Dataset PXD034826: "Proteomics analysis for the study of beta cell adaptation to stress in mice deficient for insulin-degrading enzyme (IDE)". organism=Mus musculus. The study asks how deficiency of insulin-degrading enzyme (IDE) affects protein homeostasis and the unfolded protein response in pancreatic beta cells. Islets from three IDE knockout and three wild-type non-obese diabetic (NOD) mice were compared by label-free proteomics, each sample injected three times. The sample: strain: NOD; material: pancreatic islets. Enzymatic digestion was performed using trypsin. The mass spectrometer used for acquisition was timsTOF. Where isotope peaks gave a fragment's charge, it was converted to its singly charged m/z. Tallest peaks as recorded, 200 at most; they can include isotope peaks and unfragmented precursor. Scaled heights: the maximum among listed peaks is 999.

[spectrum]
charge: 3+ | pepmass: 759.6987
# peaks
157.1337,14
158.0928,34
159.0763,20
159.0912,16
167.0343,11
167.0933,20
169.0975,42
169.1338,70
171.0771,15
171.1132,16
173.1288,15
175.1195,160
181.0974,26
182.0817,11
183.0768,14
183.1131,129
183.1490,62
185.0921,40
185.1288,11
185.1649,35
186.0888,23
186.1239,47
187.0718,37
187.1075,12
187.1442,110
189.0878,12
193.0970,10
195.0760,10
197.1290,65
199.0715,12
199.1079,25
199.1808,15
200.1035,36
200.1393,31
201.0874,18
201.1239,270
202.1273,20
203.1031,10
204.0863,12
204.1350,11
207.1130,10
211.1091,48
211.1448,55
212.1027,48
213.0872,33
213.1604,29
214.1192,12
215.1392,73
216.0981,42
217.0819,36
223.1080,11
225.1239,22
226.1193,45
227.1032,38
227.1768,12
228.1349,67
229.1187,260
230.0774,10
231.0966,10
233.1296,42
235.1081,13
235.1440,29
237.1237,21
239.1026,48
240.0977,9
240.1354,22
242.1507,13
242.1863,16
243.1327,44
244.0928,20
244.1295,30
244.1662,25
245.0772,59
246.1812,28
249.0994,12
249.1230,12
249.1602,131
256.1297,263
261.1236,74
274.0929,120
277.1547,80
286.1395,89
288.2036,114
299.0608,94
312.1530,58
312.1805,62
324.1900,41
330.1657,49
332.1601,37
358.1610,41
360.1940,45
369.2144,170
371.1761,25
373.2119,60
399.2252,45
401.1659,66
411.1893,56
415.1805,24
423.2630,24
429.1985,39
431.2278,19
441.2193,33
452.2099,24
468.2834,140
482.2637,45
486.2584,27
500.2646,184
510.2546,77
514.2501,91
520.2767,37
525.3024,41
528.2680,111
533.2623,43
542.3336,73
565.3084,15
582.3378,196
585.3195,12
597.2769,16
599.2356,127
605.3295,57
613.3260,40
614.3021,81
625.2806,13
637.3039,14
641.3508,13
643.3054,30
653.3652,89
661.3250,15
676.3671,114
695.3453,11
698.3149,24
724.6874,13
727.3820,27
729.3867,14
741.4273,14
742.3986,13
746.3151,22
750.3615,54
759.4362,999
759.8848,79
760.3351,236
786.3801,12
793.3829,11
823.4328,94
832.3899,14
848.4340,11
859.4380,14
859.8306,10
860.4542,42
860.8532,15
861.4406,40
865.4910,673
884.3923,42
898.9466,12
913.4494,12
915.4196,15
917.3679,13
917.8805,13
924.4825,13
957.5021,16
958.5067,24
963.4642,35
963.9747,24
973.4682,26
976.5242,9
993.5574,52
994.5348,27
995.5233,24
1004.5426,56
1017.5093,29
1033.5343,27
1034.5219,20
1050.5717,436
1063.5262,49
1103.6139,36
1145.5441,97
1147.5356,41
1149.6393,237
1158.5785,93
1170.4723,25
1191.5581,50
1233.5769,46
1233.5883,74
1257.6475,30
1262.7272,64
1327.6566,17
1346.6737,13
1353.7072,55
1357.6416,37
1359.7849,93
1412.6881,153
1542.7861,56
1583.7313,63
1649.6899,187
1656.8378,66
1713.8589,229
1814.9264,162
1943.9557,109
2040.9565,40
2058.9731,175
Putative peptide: LDETGNLM(+57.02)ISEGHFASETIR (prob. 0.30)
Peak identities: y(1)-NH3 (158.0928), y(1) (175.1195), y(3)-H2O^2 (186.1239), a(2) (201.1239), a(2)+i (202.1273), b(2)-H2O (211.1091), b(2) (229.1187), y(2) (288.2036), a(3) (330.1657), b(3) (358.1610), y(5) (605.3295), y(6) (676.3671), y(7) (823.4328), y(9) (1017.5093), y(11) (1233.5883), y(12) (1346.6737), b(14)-H2O (1583.7313)